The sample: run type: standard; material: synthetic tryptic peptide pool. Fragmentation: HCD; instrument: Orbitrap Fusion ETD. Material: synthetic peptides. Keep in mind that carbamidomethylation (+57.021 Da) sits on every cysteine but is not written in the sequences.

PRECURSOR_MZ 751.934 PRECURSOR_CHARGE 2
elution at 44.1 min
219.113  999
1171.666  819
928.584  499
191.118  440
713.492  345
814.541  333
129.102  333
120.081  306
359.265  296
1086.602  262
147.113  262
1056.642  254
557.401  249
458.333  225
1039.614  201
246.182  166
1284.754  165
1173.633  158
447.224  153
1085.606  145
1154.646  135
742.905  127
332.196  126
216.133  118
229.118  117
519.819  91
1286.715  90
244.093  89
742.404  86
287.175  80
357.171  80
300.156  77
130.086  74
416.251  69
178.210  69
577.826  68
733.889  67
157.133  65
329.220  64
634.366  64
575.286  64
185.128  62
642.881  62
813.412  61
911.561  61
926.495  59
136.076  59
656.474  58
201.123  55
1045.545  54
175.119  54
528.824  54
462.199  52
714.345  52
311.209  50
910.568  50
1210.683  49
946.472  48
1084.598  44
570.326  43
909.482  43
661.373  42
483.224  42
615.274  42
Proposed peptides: {"FAIDQNTGVVVLVK": "99%"}
Calculated monoisotopic mass: 1501.8504 Da
Share of listed intensity explained: 78%
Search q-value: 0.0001
Fragment matches: 147.113 = y1+; 246.182 = y2+; 359.265 = y3+; 458.333 = y4+; 557.401 = y5+; 656.474 = y6+; 713.492 = y7+; 814.541 = y8+; 928.584 = y9+; 1056.642 = y10+; 528.824 = y10++; 1171.666 = y11+; 1284.754 = y12+; 642.881 = y12++; 219.113 = b2+; 332.196 = b3+; 447.224 = b4+; 575.286 = b5+; 946.472 = b9+; 129.102 = y1-H2O+; 130.086 = y1-NH3+; 910.568 = y9-H2O+; 911.561 = y9-NH3+; 1039.614 = y10-NH3+; 519.819 = y10-H2O++; 1154.646 = y11-NH3+; 577.826 = y11-NH3++; 634.366 = y12-NH3++; 191.118 = a2+; 157.133 = int(AI-CO); 185.128 = int(AI); 201.123 = int(ID-CO); 229.118 = int(ID); 244.093 = int(DQ); 300.156 = int(AID); 357.171 = int(IDQ); 120.081 = imm F